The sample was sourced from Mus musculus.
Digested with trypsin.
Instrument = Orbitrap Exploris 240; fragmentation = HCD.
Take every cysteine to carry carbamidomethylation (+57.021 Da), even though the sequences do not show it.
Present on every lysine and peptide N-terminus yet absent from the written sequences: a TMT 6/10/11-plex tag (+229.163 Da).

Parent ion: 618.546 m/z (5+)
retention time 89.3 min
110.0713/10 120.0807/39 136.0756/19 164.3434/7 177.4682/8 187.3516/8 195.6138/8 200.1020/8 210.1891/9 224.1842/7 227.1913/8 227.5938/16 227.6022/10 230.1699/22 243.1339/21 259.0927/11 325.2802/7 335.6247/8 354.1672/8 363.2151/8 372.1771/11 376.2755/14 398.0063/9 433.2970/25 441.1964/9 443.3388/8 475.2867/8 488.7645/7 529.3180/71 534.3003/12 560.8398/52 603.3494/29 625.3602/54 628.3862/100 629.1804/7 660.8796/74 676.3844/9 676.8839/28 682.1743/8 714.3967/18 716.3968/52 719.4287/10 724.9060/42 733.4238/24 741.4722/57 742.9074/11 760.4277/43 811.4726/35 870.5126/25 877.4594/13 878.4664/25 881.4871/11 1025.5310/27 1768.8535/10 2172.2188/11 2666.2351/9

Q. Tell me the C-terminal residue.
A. Lysine, written K.

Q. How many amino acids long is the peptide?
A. 22 amino acid residues.

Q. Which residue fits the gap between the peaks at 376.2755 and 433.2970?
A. Gap 57.0215: glycine (G), residue mass 57.0215.

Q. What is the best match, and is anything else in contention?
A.
#1 LADVLEQSLEELAQAESKDQGK (confidence 99%)

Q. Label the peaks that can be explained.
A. int AQ 200.10, intact tag 230.17, int LE 243.13, int EE 259.09, int LEE-H2O 354.17, int LEE 372.18, y_1 376.28, y_2 433.30, b_3 529.32, y_6++ 560.84, y_7++ 625.36, b_4 628.39, y_8++ 660.88, y_4 676.38, y_9-NH3++ 716.40, y_9++ 724.91, b_5 741.47, y_10++ 760.43, b_6 870.51, y_12++ 881.49

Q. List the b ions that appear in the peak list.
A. b3, b4, b5 and b6.

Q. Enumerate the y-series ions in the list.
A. y1, y2, y4, y6, y7, y8, y9, y10 and y12.